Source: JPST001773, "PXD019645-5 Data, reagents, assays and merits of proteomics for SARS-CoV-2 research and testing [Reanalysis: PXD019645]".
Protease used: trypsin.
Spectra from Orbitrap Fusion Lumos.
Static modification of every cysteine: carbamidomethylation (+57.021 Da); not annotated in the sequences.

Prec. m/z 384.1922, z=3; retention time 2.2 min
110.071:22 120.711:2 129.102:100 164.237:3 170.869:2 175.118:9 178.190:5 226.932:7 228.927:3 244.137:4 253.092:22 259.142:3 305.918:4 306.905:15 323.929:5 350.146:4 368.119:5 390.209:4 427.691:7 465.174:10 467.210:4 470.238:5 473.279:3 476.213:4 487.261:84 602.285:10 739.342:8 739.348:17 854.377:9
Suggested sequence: AKPDHDPNTR
How sure: secure, 98%
Other candidates: nothing close
Chemical formula: C47H75N17O17 | Calculated mass: 1149.5527 Da | Explained intensity: 59% | Cleavages seen: 7 of 9 | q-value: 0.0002 | Observed mass: 1149.555 Da | Order taken from the database: A1-K2, N8-T9
Ion assignments:
110.071 22 H immonium
120.711 2 ?
129.102 100 ?
164.237 3 ?
170.869 2 ?
175.118 9 y1
178.190 5 ?
226.932 7 ?
228.927 3 ?
244.137 4 y4(2+)
253.092 22 int(DH)
259.142 3 y2-17
305.918 4 ?
306.905 15 ?
323.929 5 ?
350.146 4 int(PDH)
368.119 5 int(DHD)
390.209 4 y3
427.691 7 y7(2+)
465.174 10 int(PDHD)
467.210 4 y8-18(2+)
470.238 5 y4-17
473.279 3 ?
476.213 4 y8(2+)
487.261 84 y4
602.285 10 y5
739.342 8 ?
739.348 17 y6
854.377 9 y7